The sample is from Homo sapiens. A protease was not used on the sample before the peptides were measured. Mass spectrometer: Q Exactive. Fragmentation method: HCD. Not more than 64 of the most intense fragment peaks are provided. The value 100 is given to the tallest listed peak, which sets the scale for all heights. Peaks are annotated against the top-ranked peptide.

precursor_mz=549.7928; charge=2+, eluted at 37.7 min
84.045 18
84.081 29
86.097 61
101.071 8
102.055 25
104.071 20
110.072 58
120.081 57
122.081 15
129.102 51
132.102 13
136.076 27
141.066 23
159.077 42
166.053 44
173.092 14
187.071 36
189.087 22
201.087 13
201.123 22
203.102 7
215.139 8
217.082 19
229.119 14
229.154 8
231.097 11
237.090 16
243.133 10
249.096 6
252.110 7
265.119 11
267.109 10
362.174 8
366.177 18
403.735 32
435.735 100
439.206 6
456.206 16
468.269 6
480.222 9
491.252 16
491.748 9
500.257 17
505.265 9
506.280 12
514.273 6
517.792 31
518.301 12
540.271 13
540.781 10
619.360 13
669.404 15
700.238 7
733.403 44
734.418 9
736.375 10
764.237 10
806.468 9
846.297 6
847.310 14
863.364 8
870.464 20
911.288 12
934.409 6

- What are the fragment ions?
  237.090 = y2; 506.280 = y4; 619.360 = y5; 733.403 = y6; 870.464 = y7; 435.735 = y7²⁺; 500.257 = y8²⁺; 229.119 = b2; 366.177 = b3; 480.222 = b4; 505.265 = b8²⁺; 173.092 = y2-CH4SO; 669.404 = y6-CH4SO; 806.468 = y7-CH4SO; 403.735 = y7-CH4SO²⁺; 491.252 = y8-H2O²⁺; 491.748 = y8-NH3²⁺; 201.123 = a2; 517.792 = prec-CH4SO²⁺; 540.781 = prec-H2O²⁺; 84.045 = E-H2O immonium; 86.097 = L/I immonium; 102.055 = E immonium; 110.072 = H immonium

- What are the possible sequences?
  VEHNIRIM(ox)A, good or VEHNMISRL, speculative

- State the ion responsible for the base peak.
  The identity of the m/z 435.735 peak is y7²⁺: the last 7 residues (HNIRIMA), charge 2+.